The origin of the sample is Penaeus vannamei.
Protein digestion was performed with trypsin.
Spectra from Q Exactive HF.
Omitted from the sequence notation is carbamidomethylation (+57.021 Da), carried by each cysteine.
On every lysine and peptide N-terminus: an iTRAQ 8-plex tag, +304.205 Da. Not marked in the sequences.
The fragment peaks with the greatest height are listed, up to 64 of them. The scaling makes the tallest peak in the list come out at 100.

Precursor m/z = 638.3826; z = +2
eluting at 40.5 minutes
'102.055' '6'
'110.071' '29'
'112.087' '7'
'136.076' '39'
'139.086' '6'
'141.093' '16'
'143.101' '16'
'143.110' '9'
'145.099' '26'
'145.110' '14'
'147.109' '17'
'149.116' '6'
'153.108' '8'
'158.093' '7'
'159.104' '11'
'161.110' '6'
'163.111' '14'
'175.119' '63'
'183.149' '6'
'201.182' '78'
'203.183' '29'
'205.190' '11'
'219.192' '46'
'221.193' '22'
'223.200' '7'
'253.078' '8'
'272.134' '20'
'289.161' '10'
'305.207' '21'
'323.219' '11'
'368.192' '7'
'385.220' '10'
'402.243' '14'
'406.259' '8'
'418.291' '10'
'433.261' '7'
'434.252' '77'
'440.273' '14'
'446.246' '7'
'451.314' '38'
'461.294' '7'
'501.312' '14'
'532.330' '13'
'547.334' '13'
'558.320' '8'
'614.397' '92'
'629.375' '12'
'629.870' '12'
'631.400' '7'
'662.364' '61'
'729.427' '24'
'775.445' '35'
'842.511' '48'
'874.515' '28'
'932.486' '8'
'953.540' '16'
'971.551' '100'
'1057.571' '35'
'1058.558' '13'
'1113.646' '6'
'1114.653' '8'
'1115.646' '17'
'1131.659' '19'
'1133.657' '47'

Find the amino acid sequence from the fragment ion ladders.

Precursor record: m/z 638.3826 | charge 2+ | neutral mass 1274.751 Da.

Take water plus a proton (19.018) as the start and read the y series from the C-terminus:
y1 175.119: +156.101 = R
y2 289.161: +114.042 = N
y3 402.243: +113.082 = L/I
y4 501.312: +99.069 = V
y5 614.397: +113.085 = L/I
y6 729.427: +115.030 = D
y7 842.511: +113.084 = L/I
Final y -> MH+: 433.25 = E with the terminal +304.21

b-ion ladder, read starting at the N-terminus, from a single proton (1.007):
b1 434.252: +433.245 = E with the terminal +304.21
b2 547.334: +113.082 = L/I
b3 662.364: +115.030 = D
b4 775.445: +113.081 = L/I
b5 874.515: +99.070 = V
Difference between MH+ less water and the last b ion: 383.23 = a gap that this step does not resolve

Calculated mass 1274.750 Da; matched peptide EIDIVINR. The mass differences alone cannot distinguish L from I.

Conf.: 99%
Interpreted peaks: y1 at 175.119, y2 at 289.161, y3 at 402.243, y4 at 501.312, y5 at 614.397, y6 at 729.427, y7 at 842.511, b1 at 434.252, b2 at 547.334, b3 at 662.364, b4 at 775.445, b5 at 874.515, y1-NH3 at 158.093, y2-NH3 at 272.134, y3-NH3 at 385.220, a1 at 406.259, precursor-H2O++ at 629.375, precursor-NH3++ at 629.870, imm. E at 102.055, imm. R-NH3 at 112.087